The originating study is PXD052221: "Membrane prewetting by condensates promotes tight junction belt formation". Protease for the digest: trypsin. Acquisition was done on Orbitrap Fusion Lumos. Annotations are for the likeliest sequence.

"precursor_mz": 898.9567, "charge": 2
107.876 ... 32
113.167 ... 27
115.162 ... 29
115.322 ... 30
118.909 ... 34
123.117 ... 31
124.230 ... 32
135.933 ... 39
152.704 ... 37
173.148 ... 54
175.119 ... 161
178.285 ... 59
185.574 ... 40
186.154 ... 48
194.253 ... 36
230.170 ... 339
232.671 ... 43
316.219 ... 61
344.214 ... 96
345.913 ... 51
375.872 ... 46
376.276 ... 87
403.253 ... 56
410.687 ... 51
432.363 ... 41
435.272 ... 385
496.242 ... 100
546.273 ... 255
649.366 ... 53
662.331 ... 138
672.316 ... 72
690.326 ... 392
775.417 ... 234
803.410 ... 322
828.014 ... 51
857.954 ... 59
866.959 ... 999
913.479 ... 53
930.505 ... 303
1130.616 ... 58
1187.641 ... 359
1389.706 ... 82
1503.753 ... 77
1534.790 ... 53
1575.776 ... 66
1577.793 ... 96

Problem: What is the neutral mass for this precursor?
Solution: It is 1795.899 Da, since (m/z − 1.00728) × 2 gives that value.

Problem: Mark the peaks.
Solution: 175.12 (y1) | 230.17 (cleaved tag) | 316.22 (a1) | 344.21 (b1) | 403.25 (a2) | 435.27 (y3) | 546.27 (b3) | 649.37 (y5) | 662.33 (a5) | 672.32 (b5-H2O) | 690.33 (b5) | 775.42 (a6) | 803.41 (b6) | 866.96 (prec-CH4SO(2+)) | 930.51 (y8-CH4SO) | 1130.62 (y10-CH4SO) | 1187.64 (y11-CH4SO) | 1389.71 (y13-CH4SO)

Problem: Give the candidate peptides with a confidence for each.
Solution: [TMT6plex]-NSDGSIPM[Oxidation]TVDFIR (99%)